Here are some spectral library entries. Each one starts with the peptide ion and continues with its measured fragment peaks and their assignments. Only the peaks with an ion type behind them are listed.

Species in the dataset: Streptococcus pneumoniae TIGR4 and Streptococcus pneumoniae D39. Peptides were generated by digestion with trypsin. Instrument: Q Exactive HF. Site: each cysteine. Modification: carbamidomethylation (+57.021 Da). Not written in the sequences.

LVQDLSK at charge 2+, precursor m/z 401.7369
72.081=69 <imm(V)>; 84.081=58 <imm(K-NH3)>
86.097=100 <imm(L/I)>; 88.040=13 <imm(D)>
101.072=10 <imm(Q)>; 130.086=27 <y1-NH3>
147.113=46 <y1>; 185.165=59 <a2>
234.146=12 <y2>; 347.231=19 <y3>
357.176=9 <internal QDL>; 462.252=16 <y4>
572.293=9 <y5-H2O>; 573.291=16 <y5-NH3>
Estimated probability: 0.95

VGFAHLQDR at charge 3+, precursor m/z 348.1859
86.097=15 <imm(L/I)>; 110.072=84 <imm(H)>
120.082=96 <imm(F)>; 129.103=16 <a2>
158.093=7 <y1-NH3>; 175.119=53 <y1>
177.102=83 <internal GF-CO>; 181.110=15 <internal AH-CO>
205.097=29 <internal GF>; 209.101=30 <internal AH>
223.156=13 <internal HL-CO>; 251.150=16 <internal HL>
290.148=5 <y2>; 334.677=69 <y5²⁺>
370.195=24 <y6²⁺>; 401.180=7 <y3-NH3>
413.192=12 <internal GFAH>; 418.206=44 <y3>
472.231=11 <y8²⁺>; 514.264=7 <y4-NH3>
531.290=100 <y4>; 668.353=27 <y5>
739.379=17 <y6>
Estimated probability: 0.99

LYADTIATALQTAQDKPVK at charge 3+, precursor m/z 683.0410
173.091=11 <internal AT>; 187.143=17 <internal TI-CO>
215.139=17 <internal TI>; 249.159=100 <a2>
270.109=20 <internal ADT-H2O>; 277.155=35 <b2>
288.119=26 <internal ADT>; 343.236=19 <y3>
401.202=15 <internal ADTI>; 471.332=24 <y4>
586.349=11 <y5>; 785.438=26 <y7>
886.491=38 <y8>; 997.540=12 <y9-NH3>
1014.545=23 <y9>; 1127.641=25 <y10>
1198.686=17 <y11>; 1299.726=21 <y12>
1370.771=24 <y13>
Estimated probability: 0.99